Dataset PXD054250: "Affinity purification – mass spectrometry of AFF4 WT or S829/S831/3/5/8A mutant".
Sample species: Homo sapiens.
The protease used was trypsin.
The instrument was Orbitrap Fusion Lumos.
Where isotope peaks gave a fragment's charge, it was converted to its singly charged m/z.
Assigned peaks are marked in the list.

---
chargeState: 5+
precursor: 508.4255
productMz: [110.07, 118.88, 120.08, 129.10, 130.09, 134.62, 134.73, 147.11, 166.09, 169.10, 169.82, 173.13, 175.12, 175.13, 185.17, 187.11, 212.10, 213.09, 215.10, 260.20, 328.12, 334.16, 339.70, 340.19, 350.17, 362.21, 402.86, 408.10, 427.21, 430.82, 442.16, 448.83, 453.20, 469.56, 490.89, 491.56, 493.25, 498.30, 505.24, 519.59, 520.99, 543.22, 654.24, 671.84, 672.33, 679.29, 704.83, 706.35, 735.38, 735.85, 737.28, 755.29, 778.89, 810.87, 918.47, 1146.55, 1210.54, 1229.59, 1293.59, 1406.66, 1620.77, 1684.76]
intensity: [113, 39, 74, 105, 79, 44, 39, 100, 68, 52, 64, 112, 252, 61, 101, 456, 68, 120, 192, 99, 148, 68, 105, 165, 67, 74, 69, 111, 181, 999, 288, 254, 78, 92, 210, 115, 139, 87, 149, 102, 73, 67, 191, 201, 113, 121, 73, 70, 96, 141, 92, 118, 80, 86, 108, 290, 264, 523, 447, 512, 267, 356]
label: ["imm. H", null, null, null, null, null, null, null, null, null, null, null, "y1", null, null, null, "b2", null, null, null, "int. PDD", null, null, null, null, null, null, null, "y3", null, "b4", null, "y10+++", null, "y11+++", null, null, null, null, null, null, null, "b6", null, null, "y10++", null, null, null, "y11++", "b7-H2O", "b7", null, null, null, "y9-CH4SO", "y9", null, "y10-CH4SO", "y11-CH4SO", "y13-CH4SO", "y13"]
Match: NPDDPDTVDVIM(ox)HM(ox)LDRDHDR (prob. 98%)
Calculated monoisotopic mass: 2537.0911 Da
Error: +0.0 ppm
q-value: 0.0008
Residues the ladder does not order: N1-P2, P5-D6, D9-V10, H13-D18, H19-D20